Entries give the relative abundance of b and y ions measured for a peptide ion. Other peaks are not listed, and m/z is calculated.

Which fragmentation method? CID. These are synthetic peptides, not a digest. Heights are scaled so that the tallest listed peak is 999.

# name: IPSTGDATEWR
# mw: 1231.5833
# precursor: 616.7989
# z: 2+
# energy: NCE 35
m/z  Abund  Annotation
175.119  3  y1
211.144  25  b2
298.176  10  b3
331.666  1  y5^2
361.198  189  y2
389.180  2  y6^2
399.224  14  b4
417.691  2  y7^2
456.245  6  b5
468.215  5  y8^2
490.241  34  y3
511.731  13  y9^2
560.257  999  y10^2
571.272  43  b6
591.289  52  y4
642.309  6  b7
662.326  99  y5
743.357  41  b8
777.353  51  y6
834.374  138  y7
872.400  72  b9
935.422  95  y8
1022.454  224  y9
1058.479  6  b10
1119.506  44  y10

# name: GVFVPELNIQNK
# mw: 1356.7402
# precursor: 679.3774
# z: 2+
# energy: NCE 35
m/z  Abund  Annotation
261.156  10  y2
304.166  183  b3
389.214  18  y3
403.234  219  b4
478.264  86  y8^2
500.287  6  b5
502.298  13  y4
527.798  45  y9^2
601.332  75  y10^2
616.341  36  y5
629.329  9  b6
650.867  1  y11^2
729.425  15  y6
742.413  34  b7
856.456  10  b8
858.468  14  y7
955.521  999  y8
969.540  26  b9
1054.589  54  y9
1097.599  24  b10
1201.658  9  y10
1211.642  6  b11

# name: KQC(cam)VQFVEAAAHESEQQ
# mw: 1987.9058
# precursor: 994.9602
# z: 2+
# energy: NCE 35
m/z  Abund  Annotation
404.178  8  y3
417.191  14  b3
450.196  3  y8^2
491.210  33  y4
510.253  3  b8^2
516.260  50  b4
545.771  5  b9^2
550.236  3  y10^2
581.290  5  b10^2
620.252  44  y5
644.318  59  b5
673.305  4  y12^2
685.338  33  b12^2
737.334  6  y13^2
749.859  159  b13^2
757.311  350  y6
786.868  10  y14^2
791.387  93  b6
793.375  85  b14^2
828.348  326  y7
857.896  161  b15^2
866.883  114  y15^2
890.455  284  b7
899.385  239  y8
921.926  999  b16^2
930.913  128  y16^2
970.422  277  y9
1019.498  165  b8
1090.535  169  b9
1099.465  346  y10
1161.572  297  b10
1198.533  224  y11
1232.609  337  b11
1345.602  191  y12
1369.668  210  b12
1473.661  79  y13
1498.711  145  b13
1572.729  56  y14
1585.743  40  b14
1714.785  107  b15
1732.760  87  y15
1842.844  7  b16
1860.818  6  y16

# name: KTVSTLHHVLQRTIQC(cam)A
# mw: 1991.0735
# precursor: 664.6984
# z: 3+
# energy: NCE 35
m/z  Abund  Annotation
208.629  2  b4^2
230.150  9  b2
250.086  65  y2
259.153  2  b5^2
329.218  11  b3
374.692  5  y6^2
378.144  38  y3
384.224  5  b7^2
416.250  14  b4
438.721  42  y7^2
452.754  101  b8^2
491.228  25  y4
495.263  6  y8^2
502.288  204  b9^2
517.298  20  b5
558.830  80  b10^2
592.276  36  y5
613.327  219  y10^2
622.859  58  b11^2
630.382  26  b6
681.857  60  y11^2
700.910  29  b12^2
738.399  32  y12^2
748.377  43  y6
751.434  20  b13^2
767.441  117  b7
788.922  45  y13^2
807.976  236  b14^2
832.438  183  y14^2
872.005  454  b15^2
876.436  110  y7
881.973  394  y15^2
904.500  17  b8
932.497  999  y16^2
952.020  17  b16^2
989.520  236  y8
1003.568  7  b9
1088.588  96  y9
1116.652  6  b10
1225.647  27  y10
1244.711  1  b11
1362.706  4  y11

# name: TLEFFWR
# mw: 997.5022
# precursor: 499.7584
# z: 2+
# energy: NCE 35
m/z  Abund  Annotation
175.119  18  y1
215.139  289  b2
328.171  1  y4^2
344.182  124  b3
361.198  67  y2
392.692  21  y5^2
449.235  16  y6^2
491.250  179  b4
508.267  122  y3
638.318  29  b5
655.335  289  y4
784.378  999  y5
824.398  16  b6
897.462  6  y6

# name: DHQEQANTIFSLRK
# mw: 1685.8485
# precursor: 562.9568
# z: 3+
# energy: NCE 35
m/z  Abund  Annotation
191.079  4  b3^2
252.169  11  y4^2
253.093  217  b2
303.214  17  y2
319.630  11  b5^2
325.703  114  y5^2
355.149  18  b6^2
381.152  65  b3
382.245  84  y6^2
412.170  12  b7^2
416.298  56  y3
432.769  41  y7^2
462.694  286  b8^2
489.790  36  y8^2
503.330  217  y4
510.194  121  b4
519.236  45  b9^2
589.338  59  y10^2
592.770  9  b10^2
636.286  35  b11^2
638.253  47  b5
650.398  999  y5
653.859  264  y11^2
709.290  411  b6
717.889  392  y12^2
763.482  155  y6
770.879  93  b13^2
786.418  2  y13^2
823.333  63  b7
864.530  58  y7
924.381  116  b8
978.573  19  y8
1037.465  26  b9
1049.610  6  y9
1177.669  2  y10
1184.533  3  b10
1271.565  2  b11
1306.711  1  y11
1384.649  1  b12

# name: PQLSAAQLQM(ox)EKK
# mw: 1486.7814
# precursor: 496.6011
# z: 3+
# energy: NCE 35
m/z  Abund  Annotation
147.113  24  y1
202.629  3  y3^2
226.119  195  b2
275.208  150  y2
276.147  33  y4^2
339.203  77  b3
340.176  23  y5^2
396.718  59  y6^2
404.250  20  y3
426.235  24  b4
460.747  22  y7^2
496.266  1  y8^2
497.272  1  b5
531.784  33  y9^2
551.286  95  y4
568.309  101  b6
575.300  238  y10^2
631.842  999  y11^2
671.345  9  b12^2
679.344  139  y5
695.872  207  y12^2
696.367  315  b7
792.428  80  y6
809.452  78  b8
920.487  17  y7
937.510  28  b9
991.524  3  y8
1062.561  3  y9
1084.546  4  b10
1149.593  9  y10
1213.588  8  b11

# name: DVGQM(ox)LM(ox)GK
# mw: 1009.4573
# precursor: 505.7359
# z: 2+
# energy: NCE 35
m/z  Abund  Annotation
147.113  10  y1
204.134  103  y2
215.103  217  b2
272.124  23  b3
306.148  2  y5^2
351.170  101  y3
370.177  33  y6^2
398.688  861  y7^2
400.183  55  b4
448.222  91  y8^2
464.254  148  y4
547.218  62  b5
611.289  254  y5
660.302  58  b6
739.348  57  y6
796.369  999  y7
807.338  157  b7
864.359  24  b8
895.438  1  y8